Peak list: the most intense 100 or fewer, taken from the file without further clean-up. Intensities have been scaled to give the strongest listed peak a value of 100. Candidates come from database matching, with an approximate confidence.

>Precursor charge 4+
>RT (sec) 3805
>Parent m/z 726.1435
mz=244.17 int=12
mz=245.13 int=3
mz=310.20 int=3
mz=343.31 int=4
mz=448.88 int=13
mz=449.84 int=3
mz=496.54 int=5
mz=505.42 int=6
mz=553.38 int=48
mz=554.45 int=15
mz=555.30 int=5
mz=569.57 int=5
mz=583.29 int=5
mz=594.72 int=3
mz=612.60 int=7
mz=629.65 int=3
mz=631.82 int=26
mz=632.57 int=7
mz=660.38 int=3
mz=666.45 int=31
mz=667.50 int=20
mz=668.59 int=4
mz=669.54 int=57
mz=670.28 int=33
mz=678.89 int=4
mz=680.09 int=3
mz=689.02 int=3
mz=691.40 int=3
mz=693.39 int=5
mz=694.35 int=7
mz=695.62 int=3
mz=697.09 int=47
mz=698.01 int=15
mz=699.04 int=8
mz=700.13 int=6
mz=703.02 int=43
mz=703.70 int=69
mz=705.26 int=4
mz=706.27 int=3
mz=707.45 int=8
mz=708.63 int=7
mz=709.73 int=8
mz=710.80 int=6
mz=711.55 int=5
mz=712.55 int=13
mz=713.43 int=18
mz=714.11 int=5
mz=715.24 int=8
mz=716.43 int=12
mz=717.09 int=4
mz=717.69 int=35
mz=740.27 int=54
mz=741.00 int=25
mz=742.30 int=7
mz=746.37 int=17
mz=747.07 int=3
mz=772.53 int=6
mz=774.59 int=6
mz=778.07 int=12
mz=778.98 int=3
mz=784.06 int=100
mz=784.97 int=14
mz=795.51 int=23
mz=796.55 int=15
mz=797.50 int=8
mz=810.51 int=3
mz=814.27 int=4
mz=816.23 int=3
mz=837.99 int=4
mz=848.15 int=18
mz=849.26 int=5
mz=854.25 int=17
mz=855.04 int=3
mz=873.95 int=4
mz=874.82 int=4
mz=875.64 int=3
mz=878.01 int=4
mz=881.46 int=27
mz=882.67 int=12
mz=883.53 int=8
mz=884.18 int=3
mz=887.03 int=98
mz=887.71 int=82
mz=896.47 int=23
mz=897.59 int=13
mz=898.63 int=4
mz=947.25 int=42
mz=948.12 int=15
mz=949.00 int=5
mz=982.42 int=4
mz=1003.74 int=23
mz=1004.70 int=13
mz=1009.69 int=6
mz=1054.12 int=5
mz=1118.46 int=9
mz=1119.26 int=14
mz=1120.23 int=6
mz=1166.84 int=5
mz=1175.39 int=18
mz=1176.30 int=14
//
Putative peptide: NQVNIHLTEAHSTFTAQLTEIPIVPK (high, 99%)
Molecular formula: C130H209N35O40
Theoretical neutral mass: 2900.5396 Da
Precursor mass error: +1.8 ppm
Bond coverage: 7 of 25
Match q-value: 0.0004
Identified fragments:
244.17 y2
343.31 y3
448.88 y8^2
553.38 y5
554.45 y5+i
631.82 b17^3
666.45 y6
669.54 b18^3
703.02 b19^3
746.37 b20^3
784.06 b21^3
795.51 y7
796.55 y7+i
854.25 y23^3 or b23^3
887.03 b24^3
896.47 y8
897.59 y8+i
947.25 b17^2
1003.74 b18^2
1009.69 y9
1054.12 b19^2
1118.46 b20^2
1175.39 b21^2

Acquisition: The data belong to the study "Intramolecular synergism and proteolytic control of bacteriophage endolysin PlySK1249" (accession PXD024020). Organisms in this study: Streptococcus agalactiae FSL S3-026 and Streptococcus dysgalactiae subsp. equisimilis SK1249. The proteins were cleaved with trypsin. The fragment scans are low resolution (about ±0.5 m/z).